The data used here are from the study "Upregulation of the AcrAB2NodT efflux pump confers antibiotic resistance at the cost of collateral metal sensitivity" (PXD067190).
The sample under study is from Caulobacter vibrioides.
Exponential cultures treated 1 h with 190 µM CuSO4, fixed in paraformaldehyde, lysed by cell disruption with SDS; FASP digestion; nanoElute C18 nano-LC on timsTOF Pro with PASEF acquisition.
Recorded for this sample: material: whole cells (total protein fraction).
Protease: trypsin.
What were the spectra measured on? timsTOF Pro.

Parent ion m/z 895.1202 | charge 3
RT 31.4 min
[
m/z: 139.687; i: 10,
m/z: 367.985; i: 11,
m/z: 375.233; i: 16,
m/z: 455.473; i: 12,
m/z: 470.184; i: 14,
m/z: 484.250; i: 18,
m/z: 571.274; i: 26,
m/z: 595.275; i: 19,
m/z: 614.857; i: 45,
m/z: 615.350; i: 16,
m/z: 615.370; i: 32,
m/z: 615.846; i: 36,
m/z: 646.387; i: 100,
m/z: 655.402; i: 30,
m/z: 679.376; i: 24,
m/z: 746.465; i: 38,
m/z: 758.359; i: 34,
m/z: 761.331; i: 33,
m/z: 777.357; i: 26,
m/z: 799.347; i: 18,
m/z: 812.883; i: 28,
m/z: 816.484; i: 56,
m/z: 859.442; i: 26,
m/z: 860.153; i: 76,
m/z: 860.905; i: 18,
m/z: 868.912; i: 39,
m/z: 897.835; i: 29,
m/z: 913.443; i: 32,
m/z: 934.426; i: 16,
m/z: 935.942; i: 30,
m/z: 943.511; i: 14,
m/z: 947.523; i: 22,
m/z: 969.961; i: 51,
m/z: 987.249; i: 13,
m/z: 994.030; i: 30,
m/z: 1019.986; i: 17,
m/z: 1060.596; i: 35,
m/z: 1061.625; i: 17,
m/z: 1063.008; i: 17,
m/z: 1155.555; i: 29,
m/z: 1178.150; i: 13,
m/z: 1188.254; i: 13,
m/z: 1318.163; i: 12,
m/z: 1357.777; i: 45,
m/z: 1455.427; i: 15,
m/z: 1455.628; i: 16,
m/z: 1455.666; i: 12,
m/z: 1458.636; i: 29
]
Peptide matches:
1. EGPEGDLTLTENAQPALMAVSLAVTR, highly likely, 90%
Elemental formula: C114H191N31O41S
Calculated monoisotopic mass: 2682.3534 Da
Intensity explained: 22%
From protein: Malonyl CoA-acyl carrier protein transacylase (B7Z12_08500, A0A258D851)
Organism: Caulobacter vibrioides
Neutral mass: 2682.339 Da
Residues whose order the peaks leave open: E1-G5, D6-T8, L9-Q14, P15-L17, A19-V20, S21-A23, V24-R26
Peak identities: y3 = 375.233, y6 = 646.387, y8 = 816.484, y9 = 947.523, y12++ = 614.857, b5 = 470.184, b8 = 799.347, b14 = 1455.666